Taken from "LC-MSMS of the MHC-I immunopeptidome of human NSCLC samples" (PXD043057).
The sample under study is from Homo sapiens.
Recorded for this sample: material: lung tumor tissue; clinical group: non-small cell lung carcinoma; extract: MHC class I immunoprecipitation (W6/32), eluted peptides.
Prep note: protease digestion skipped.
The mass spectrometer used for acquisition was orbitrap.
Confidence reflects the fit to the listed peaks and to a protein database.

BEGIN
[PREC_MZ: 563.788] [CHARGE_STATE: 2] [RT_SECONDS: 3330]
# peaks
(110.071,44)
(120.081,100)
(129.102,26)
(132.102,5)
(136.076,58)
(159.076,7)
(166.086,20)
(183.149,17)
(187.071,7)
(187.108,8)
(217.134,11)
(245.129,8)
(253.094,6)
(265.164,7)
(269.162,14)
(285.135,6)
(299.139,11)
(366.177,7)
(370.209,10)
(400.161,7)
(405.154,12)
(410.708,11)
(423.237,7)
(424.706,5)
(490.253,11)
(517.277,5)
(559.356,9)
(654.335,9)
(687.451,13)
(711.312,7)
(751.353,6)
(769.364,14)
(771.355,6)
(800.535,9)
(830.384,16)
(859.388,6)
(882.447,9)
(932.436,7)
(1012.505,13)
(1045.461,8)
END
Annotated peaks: y1 (132.102), y2 (269.162), y3 (370.209), y4 (517.277), y5 (654.335), y6 (769.364), y7 (882.447), y8++ (490.253), b2 (245.129), y6-H2O (751.353), a2 (217.134), int. DH (253.094), int. HF (285.135), int. IDH (366.177), int. DHF (400.161), Imm-H (110.071), Imm-F (120.081)
Best hit: FPIDHFTHI
Certainty: 0.99
Share of listed intensity explained: 48% | Backbone bonds with an ion: 8 of 8 | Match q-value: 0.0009 | Species: Homo sapiens | Order not shown by the fragments: none